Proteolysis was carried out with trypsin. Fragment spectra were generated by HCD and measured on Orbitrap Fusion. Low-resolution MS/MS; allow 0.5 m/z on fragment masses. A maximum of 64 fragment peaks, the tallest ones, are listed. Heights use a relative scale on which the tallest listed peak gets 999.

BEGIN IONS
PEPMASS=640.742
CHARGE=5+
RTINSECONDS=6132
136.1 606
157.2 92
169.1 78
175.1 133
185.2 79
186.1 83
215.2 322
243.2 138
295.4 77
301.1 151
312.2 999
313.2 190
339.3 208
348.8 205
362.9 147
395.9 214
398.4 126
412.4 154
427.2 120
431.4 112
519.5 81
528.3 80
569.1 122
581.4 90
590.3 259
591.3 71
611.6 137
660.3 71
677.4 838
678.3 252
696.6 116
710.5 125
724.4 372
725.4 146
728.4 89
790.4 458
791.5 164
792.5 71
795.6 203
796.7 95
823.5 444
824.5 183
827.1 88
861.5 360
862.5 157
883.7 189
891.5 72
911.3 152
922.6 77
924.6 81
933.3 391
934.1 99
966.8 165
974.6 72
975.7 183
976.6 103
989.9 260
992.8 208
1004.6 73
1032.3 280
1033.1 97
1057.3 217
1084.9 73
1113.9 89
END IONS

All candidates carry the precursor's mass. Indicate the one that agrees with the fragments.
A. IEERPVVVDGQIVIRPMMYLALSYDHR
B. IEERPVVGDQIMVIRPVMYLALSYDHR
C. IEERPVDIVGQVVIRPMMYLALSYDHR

The answer is A.

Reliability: 99%
Peaks accounted for: 312.2 -> y2 | 677.4 -> y5 | 136.1 -> imm Y | 790.4 -> y6 | 823.5 -> b7 | 933.3 -> y15^2+ | 724.4 -> b6 | 861.5 -> y7 | 215.2 -> a2 | 1032.3 -> b18^2+ | 989.9 -> y16^2+ | 590.3 -> y4 | 678.3 -> y5 M+1 | 395.9 -> y6^2+ | 339.3 -> y5^2+ | 795.6 -> a7 | 883.7 -> y14^2+ | 824.5 -> b7 M+1 | 966.8 -> b17^2+ | 791.5 -> y6 M+1 | 862.5 -> y7 M+1 | 412.4 -> b7^2+ | 362.9 -> b6^2+ | 725.4 -> b6 M+1 | 243.2 -> b2 | 175.1 -> y1 | 427.2 -> y3 | 431.4 -> y7^2+ | 1113.9 -> b19^2+ | 827.1 -> y13^2+ | 519.5 -> b9^2+ | 528.3 -> b4 | 922.6 -> b8 | 974.6 -> y8 | 891.5 -> y23^3+ | 591.3 -> y4 M+1